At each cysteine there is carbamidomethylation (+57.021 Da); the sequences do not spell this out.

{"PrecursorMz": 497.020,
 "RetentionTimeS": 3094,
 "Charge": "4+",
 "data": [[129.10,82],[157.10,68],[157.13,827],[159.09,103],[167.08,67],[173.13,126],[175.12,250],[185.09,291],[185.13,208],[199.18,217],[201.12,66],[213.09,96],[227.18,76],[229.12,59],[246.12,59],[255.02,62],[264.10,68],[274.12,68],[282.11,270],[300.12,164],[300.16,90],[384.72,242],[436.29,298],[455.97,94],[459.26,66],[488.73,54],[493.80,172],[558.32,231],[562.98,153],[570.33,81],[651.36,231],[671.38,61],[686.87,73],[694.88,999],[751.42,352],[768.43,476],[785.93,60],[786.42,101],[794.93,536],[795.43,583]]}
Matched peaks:
- y1 +R, 175.12
- y6++, 436.29
- y7++ +D, 493.80
- y8++ +E, 558.32
- y9++ +W, 651.36
- y10++ +S, 694.88
- y11++ +I, 751.42
- y12++ +S, 794.93
- b2 +AI, 185.13
- b3 +D, 300.16
- y12-H2O++, 785.93
- y12-NH3++, 786.42
- a2, 157.13
- PS-CO internal, 157.10
- PS-H2O internal, 167.08
- SI-CO internal, 173.13
- PS internal, 185.09
- SI internal, 201.12
- DP internal, 213.09
- ID internal, 229.12
- SW-CO internal, 246.12
- SW internal, 274.12
- DPS-H2O internal, 282.11
- DPS internal, 300.12
- immonium W, 159.09
- y12++ M+1, 795.43
Rank 1: AIDPSISWEDIKWLRR, very strong
Source protein: 2-Hydroxyacid oxidase 1 (HAO1, Q9UJM8)
Protein positions: 212-227
Taxon: Homo sapiens
Measured neutral mass: 1984.051 Da

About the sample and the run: The sample was prepared from Homo sapiens. The proteins were cleaved with trypsin. Frag. method: HCD.